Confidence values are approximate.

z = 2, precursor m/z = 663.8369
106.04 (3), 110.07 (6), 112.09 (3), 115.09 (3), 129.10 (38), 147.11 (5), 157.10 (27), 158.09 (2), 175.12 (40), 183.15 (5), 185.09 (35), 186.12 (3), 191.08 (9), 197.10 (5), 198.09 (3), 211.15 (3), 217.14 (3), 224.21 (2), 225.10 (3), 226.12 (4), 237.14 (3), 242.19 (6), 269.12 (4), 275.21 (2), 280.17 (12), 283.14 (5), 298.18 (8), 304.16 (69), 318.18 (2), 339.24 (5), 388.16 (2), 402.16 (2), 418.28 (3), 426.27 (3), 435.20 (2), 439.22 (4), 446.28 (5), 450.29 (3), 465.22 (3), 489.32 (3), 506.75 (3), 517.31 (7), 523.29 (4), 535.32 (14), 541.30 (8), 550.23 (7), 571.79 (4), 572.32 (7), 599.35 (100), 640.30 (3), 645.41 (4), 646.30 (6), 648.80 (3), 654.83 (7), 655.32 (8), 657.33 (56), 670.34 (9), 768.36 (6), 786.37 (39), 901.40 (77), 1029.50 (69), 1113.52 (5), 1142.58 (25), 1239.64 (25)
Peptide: SPLKDEPQQER
Assignment confidence: almost certain, 99%
Modifications: none
Formula: C55H91N17O21
Calculated mass: 1325.6575 Da
Explained intensity: 66%
Bonds covered: 8 of 10
From protein: DUF3558 domain-containing protein (SRIMR7_08550, A0ABY3YWI3)
Residues: 176-186
Observed mass: 1325.659 Da
Annotated peaks:
immonium R-NH3: 112.09
a(2): 157.10
y(1)-NH3: 158.09
y(1): 175.12
internal-PL-CO: 183.15
b(2): 185.09
internal-PL: 211.15
internal-PQ: 226.12
internal-LK: 242.19
b(3)-H2O: 280.17
b(3): 298.18
y(2): 304.16
internal-PLK: 339.24
b(4): 426.27
b(5)-H2O: 523.29
b(5): 541.30
y(9)²⁺: 571.79
y(5)-NH3: 640.30
prec-H2O²⁺: 654.83
prec-NH3²⁺: 655.32
y(5): 657.33
b(6): 670.34
y(6)-H2O: 768.36
y(6): 786.37
y(7): 901.40
y(8): 1029.50
y(9): 1142.58
y(10): 1239.64

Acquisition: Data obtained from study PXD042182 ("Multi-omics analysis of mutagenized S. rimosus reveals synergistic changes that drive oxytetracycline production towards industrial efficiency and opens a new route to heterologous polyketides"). Sample species: Streptomyces rimosus subsp. rimosus. The sample: material: cells. Enzyme used for proteolysis: trypsin. Measured on Q Exactive HF. Processing: isotope clusters collapsed and converted to charge 1; other peaks left as measured.